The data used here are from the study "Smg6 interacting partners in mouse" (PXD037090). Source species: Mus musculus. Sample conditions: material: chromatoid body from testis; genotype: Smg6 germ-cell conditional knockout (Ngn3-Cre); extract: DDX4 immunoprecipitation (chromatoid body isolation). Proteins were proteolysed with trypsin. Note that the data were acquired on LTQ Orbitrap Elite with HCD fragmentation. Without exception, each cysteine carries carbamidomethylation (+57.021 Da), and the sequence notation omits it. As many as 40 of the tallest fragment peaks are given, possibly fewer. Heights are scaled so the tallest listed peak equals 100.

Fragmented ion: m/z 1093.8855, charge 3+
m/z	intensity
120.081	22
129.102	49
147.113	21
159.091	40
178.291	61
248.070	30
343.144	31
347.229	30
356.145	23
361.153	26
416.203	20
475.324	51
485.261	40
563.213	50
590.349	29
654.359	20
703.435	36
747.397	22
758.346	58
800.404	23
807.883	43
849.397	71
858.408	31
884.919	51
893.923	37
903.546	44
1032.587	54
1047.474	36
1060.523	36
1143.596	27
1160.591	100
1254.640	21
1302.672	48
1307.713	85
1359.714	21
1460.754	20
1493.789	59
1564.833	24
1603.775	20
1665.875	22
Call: CSLSDIPHHIPEEVTAWFQETVLDKSLK
Confidence: 0.99
Modifications: only the fixed ones
Chemical formula: C147H227N37O46S
Theoretical neutral mass: 3278.6282 Da
Precursor mass error: +2.0 ppm
Bonds covered: 17 of 27
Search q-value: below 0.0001
From protein: Tudor domain-containing protein 6 (Tdrd6, P61407)
Position in protein: 1102-1129
Species: Mus musculus
Precursor neutral mass: 3278.635 Da
Order not shown by the fragments: C1-S2, S4-D5, P7-H9, I10-E13, F18-Q19, T21-V22, S26-L27
Assignments:
120.08	imm F
129.10	y1-H2O
147.11	y1
159.09	imm W
248.07	b2
343.14	b3-H2O
347.23	y3
356.15	int(PEE)
361.15	b3
475.32	y4
485.26	int(IPHH)
563.21	b5
590.35	y5
654.36	y11^2
703.44	y6
747.40	y12^2
758.35	b13^2
807.88	b14^2
849.40	b15-H2O^2
858.41	b15^2
884.92	b16-H2O^2
893.92	b16^2
903.55	y8
1032.59	y9
1047.47	b9
1302.67	y22^2
1307.71	y11
1493.79	y12
1564.83	y13
1665.88	y14